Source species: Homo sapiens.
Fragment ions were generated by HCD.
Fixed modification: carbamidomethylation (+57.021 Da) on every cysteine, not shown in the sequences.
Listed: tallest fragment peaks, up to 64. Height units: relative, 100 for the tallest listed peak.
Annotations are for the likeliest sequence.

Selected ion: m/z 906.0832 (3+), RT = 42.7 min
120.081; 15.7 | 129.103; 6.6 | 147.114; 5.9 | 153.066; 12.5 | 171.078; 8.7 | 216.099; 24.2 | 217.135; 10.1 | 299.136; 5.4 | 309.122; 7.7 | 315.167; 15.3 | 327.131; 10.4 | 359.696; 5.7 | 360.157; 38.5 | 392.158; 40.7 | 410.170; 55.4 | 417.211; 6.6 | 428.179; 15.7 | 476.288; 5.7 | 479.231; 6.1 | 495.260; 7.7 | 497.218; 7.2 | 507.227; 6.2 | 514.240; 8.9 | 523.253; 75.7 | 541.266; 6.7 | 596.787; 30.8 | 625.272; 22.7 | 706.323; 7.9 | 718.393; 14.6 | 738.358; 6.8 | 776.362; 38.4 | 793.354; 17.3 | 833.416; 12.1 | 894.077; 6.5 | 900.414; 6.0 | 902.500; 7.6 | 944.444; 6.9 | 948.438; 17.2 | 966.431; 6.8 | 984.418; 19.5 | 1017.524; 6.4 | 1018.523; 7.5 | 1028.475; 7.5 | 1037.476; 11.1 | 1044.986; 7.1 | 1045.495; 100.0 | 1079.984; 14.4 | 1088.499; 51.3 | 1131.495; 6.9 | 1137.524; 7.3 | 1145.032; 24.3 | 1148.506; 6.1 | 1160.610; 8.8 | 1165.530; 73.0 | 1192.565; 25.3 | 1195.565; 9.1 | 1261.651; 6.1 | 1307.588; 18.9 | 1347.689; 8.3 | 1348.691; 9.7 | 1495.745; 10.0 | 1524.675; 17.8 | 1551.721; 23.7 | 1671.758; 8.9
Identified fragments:
- 147.114: y(1)
- 476.288: y(4)
- 718.393: y(6)
- 359.696: y(6) 2+
- 833.416: y(7)
- 417.211: y(7) 2+
- 948.438: y(8)
- 1045.495: y(9)
- 523.253: y(9) 2+
- 1192.565: y(10)
- 596.787: y(10) 2+
- 1307.588: y(11)
- 1551.721: y(13)
- 776.362: y(13) 2+
- 944.444: y(16) 2+
- 1044.986: y(18) 2+
- 1088.499: y(19) 2+
- 1145.032: y(20) 2+
- 1195.565: y(21) 2+
- 327.131: b(4)
- 428.179: b(5)
- 541.266: b(6)
- 966.431: b(10)
- 1037.476: b(11)
- 1165.530: b(12)
- 1524.675: b(15)
- 1671.758: b(16)
- 129.103: y(1)-H2O
- 1028.475: y(9)-NH3
- 514.240: y(9)-H2O 2+
- 1079.984: y(19)-NH3 2+
- 309.122: b(4)-H2O
- 410.170: b(5)-H2O
- 1148.506: b(12)-NH3
- 299.136: a(4)
- 900.414: precursor-NH3 3+
- 216.099: internal AGS
- 315.167: internal ISN
- 360.157: internal PFD
- 507.227: internal PFDF
- 120.081: immonium F
Candidate: [Gln->pyro-Glu]-QAGSTISNSHAQPFDFPDDNQNSKK
Estimated probability: 0.99
Lower-ranked matches: nothing close
Modified residues: cyclisation to pyroglutamate on the N-terminus
Elemental formula: C115H170N34O43
Calculated monoisotopic mass: 2715.2161 Da
Explained intensity: 77%
Precursor neutral mass: 2715.228 Da